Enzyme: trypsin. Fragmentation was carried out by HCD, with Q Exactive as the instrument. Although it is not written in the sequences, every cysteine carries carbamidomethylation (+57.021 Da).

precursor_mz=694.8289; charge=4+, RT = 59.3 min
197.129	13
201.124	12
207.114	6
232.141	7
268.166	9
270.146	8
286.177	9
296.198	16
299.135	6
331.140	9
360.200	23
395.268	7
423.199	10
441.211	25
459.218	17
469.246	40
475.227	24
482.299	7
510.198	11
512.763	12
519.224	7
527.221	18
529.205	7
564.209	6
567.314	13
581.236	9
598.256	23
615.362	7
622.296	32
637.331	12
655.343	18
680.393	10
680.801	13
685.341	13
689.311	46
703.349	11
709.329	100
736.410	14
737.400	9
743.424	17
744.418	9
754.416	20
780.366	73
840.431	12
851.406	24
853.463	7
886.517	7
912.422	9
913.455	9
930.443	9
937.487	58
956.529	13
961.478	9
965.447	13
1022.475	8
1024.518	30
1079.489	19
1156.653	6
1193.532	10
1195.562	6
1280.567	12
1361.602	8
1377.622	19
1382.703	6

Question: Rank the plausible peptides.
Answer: SGGGSLPVVVSESGWPSNGGNAASFDNAR
Reliability: almost certain, 99%
Alternatives: -

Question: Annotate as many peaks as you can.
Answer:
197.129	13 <internal PV>
201.124	12 <internal SL>
207.114	6 <unassigned>
232.141	7 <unassigned>
268.166	9 <internal VVS-H2O>
270.146	8 <unassigned>
286.177	9 <internal VVS>
296.198	16 <internal PVV>
299.135	6 <internal PSN>
331.140	9 <internal SGW>
360.200	23 <y3>
395.268	7 <internal PVVV>
423.199	10 <unassigned>
441.211	25 <b6-H2O>
459.218	17 <b6>
469.246	40 <unassigned>
475.227	24 <y4>
482.299	7 <internal PVVVS>
510.198	11 <unassigned>
512.763	12 <unassigned>
519.224	7 <unassigned>
527.221	18 <internal PSNGGN>
529.205	7 <unassigned>
564.209	6 <unassigned>
567.314	13 <unassigned>
581.236	9 <unassigned>
598.256	23 <unassigned>
615.362	7 <unassigned>
622.296	32 <y5>
637.331	12 <b8-H2O>
655.343	18 <b8>
680.393	10 <unassigned>
680.801	13 <y14-NH3²⁺>
685.341	13 <unassigned>
689.311	46 <y14²⁺>
703.349	11 <unassigned>
709.329	100 <y6>
736.410	14 <b9-H2O>
737.400	9 <unassigned>
743.424	17 <unassigned>
744.418	9 <unassigned>
754.416	20 <b9>
780.366	73 <y7>
840.431	12 <unassigned>
851.406	24 <y8>
853.463	7 <unassigned>
886.517	7 <unassigned>
912.422	9 <unassigned>
913.455	9 <unassigned>
930.443	9 <unassigned>
937.487	58 <unassigned>
956.529	13 <unassigned>
961.478	9 <unassigned>
965.447	13 <y9>
1022.475	8 <y10>
1024.518	30 <unassigned>
1079.489	19 <y11>
1156.653	6 <unassigned>
1193.532	10 <y12>
1195.562	6 <unassigned>
1280.567	12 <y13>
1361.602	8 <unassigned>
1377.622	19 <y14>
1382.703	6 <unassigned>

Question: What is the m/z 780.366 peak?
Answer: The signal at m/z 780.366 is annotated y7: the last 7 residues (ASFDNAR), charge 1+.

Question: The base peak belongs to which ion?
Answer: m/z 709.329 is y6: the last 6 residues (SFDNAR), charge 1+.